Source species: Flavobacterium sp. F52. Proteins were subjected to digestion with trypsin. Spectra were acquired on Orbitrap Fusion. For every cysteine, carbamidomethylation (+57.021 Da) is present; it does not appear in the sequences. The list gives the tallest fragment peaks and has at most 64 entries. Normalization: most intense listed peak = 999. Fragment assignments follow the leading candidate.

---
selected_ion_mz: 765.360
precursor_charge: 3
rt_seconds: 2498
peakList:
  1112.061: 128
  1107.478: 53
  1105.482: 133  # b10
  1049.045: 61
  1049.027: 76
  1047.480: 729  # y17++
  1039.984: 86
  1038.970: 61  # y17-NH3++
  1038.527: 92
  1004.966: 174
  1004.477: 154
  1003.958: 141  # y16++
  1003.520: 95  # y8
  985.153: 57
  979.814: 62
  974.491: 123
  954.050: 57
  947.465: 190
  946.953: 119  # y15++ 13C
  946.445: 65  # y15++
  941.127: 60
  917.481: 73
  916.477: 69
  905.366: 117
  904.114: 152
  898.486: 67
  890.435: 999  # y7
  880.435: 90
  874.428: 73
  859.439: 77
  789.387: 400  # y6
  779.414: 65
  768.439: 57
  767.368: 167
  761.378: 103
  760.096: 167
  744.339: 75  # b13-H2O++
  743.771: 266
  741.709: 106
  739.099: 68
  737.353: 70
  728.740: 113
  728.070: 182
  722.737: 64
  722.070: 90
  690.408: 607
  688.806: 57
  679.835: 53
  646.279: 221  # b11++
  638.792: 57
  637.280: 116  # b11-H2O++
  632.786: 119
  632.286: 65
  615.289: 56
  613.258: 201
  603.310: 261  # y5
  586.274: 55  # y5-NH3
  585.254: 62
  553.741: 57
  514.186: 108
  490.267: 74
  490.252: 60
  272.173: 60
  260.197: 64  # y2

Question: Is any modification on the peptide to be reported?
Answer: Yes: deamidation on N4.

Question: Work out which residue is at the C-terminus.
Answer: Residue: lysine (K).

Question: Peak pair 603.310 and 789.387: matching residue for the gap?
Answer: The gap is 186.077, which matches tryptophan (W), residue mass 186.079.

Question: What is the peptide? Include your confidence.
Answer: SLSN(deam)SSHVYEWITWNNDLK
Assignment confidence: highly likely, 90%
Lower-ranked matches: none